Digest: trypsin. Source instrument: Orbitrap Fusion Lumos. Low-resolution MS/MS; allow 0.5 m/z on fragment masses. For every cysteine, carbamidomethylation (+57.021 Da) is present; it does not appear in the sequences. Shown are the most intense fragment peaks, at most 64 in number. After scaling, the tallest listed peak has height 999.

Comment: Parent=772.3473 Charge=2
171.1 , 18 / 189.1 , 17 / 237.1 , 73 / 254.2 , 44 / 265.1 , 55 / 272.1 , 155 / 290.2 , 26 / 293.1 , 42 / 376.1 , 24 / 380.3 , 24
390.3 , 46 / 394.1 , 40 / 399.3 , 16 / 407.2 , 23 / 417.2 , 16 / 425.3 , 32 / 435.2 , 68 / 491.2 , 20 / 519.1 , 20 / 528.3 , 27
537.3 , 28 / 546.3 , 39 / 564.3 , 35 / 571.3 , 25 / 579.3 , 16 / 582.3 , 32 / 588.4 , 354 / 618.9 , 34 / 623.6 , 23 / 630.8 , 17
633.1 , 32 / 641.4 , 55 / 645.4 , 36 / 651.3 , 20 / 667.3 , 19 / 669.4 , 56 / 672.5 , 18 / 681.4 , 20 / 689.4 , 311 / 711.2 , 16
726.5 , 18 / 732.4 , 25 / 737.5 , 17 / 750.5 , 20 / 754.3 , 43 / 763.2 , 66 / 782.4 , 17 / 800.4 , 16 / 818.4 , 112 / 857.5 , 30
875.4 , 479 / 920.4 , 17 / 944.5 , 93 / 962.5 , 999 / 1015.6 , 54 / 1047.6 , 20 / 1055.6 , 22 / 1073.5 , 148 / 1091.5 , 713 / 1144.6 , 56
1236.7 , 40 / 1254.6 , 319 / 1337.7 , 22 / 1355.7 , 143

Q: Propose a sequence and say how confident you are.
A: STTYESGETPTGGTR
Conf.: secure, 99%

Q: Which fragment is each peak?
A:
ion	m/z
b2	189.1
b3-H2O	272.1
b3	290.2
y4	390.3
a4	425.3
b4-H2O	435.2
y11-H2O++	537.3
y11++	546.3
b5-H2O	564.3
y6-NH3	571.3
b5	582.3
y6	588.4
a6	641.4
b6-H2O	651.3
b6	669.4
y7	689.4
y8-H2O	800.4
y8	818.4
y9-H2O	857.5
y9	875.4
y10-H2O	944.5
y10	962.5
y11-H2O	1073.5
y11	1091.5
y12-H2O	1236.7
y12	1254.6
y13-H2O	1337.7
y13	1355.7

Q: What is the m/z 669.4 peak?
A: Ion: b6. m/z: 669.4. Corresponds to the first 6 residues (STTYES), charge 1+.